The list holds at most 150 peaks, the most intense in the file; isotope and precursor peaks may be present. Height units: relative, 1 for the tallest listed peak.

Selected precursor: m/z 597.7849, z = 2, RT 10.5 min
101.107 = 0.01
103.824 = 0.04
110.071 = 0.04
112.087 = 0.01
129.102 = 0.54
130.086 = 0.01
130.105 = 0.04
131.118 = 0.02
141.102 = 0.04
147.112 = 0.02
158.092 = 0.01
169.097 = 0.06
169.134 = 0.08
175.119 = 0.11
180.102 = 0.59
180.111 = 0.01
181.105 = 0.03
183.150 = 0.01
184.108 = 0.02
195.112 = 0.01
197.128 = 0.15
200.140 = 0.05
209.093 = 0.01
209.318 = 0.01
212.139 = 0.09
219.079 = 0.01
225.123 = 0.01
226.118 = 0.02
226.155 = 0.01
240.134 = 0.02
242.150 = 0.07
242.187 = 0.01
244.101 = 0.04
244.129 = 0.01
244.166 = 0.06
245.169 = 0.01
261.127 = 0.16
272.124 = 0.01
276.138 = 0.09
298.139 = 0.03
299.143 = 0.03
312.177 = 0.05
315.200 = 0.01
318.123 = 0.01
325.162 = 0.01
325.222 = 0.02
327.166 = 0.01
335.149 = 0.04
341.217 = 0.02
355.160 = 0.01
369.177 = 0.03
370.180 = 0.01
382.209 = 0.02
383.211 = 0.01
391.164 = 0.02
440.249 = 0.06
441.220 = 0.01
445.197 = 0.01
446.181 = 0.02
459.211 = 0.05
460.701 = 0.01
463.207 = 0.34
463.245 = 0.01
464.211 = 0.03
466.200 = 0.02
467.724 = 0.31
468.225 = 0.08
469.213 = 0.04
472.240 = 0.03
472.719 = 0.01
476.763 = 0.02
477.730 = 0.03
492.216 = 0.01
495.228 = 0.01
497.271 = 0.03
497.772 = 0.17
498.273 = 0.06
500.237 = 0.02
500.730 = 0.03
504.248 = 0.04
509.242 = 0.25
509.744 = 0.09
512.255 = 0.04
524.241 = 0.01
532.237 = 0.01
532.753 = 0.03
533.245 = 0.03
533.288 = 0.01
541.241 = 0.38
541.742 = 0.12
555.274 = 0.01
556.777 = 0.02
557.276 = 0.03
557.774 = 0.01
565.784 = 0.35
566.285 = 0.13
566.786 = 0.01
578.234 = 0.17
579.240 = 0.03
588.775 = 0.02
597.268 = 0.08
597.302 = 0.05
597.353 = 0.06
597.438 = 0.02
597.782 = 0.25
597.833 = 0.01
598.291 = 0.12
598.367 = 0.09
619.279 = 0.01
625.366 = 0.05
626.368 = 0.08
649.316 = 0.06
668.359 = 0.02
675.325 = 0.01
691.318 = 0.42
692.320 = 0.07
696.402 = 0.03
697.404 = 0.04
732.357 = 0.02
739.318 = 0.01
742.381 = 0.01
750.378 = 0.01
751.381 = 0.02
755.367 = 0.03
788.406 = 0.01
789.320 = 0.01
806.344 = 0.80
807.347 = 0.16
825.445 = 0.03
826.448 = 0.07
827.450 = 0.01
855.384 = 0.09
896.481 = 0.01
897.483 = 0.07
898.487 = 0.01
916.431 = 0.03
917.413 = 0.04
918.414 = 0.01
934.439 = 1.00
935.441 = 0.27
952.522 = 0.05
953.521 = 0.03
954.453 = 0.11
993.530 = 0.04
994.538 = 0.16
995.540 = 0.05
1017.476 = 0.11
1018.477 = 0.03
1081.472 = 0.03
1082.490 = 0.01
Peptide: IM[Oxidation]KDLDQC[Carbamidomethyl]R 99%
Formula: C47H83N15O17S2
Theoretical neutral mass: 1193.5533 Da
Mass error: +1.6 ppm
Backbone bonds with an ion: 8 of 8
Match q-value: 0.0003
Neutral mass: 1193.555 Da
Identified fragments: 101.107 Imm-K, 112.087 Imm-R-NH3, 158.092 y1-NH3, 175.119 y1, 197.128 b2-CH4SO, 244.129 internal KD, 261.127 b2, 276.138 internal M[Oxidation]K, 318.123 y2-NH3, 325.222 b3-CH4SO, 335.149 y2, 391.164 internal M[Oxidation]KD, 440.249 b4-CH4SO, 445.197 y3-H2O, 446.181 y3-NH3, 459.211 y7-NH3²⁺, 463.207 y3, 464.211 y3+i, 467.724 y7²⁺, 468.225 y7²⁺+i, 472.240 internal KDLD, 504.248 b4, 509.242 y8-CH4SO²⁺, 509.744 y8-CH4SO²⁺+i, 532.237 y8-H2O²⁺, 541.241 y8²⁺, 541.742 y8²⁺+i, 565.784 parent-CH4SO²⁺, 566.285 parent-CH4SO²⁺+i, 566.786 parent-CH4SO²⁺+2i, 578.234 y4, 579.240 y4+i, 588.775 parent-H2O²⁺, 597.782 parent²⁺, 668.359 b6-CH4SO, 691.318 y5, 692.320 y5+i, 732.357 b6, 789.320 y6-NH3, 806.344 y6, 807.347 y6+i, 916.431 y7-H2O, 917.413 y7-NH3, 918.414 y7-NH3+i, 934.439 y7, 935.441 y7+i, 1017.476 y8-CH4SO, 1018.477 y8-CH4SO+i, 1081.472 y8
Further peaks fit a co-eluting peptide: AKPAEAPAAAAPK (2+), giving 147.112 y1, 200.140 b2, 244.166 y2, 315.200 y3, 497.271 b5, 625.366 y7, 696.402 y8, 825.445 y9, 896.481 y10, 993.530 y11

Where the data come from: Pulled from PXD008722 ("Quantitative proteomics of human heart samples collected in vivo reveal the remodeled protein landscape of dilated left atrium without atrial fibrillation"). The sample analysed here came from Homo sapiens. Sample conditions: material: right atrium biopsy; clinical group: mitral valve regurgitation; fraction: 1. The protein sample was treated with trypsin for digestion. The measurements used Q Exactive as the mass spectrometer and HCD for fragmentation.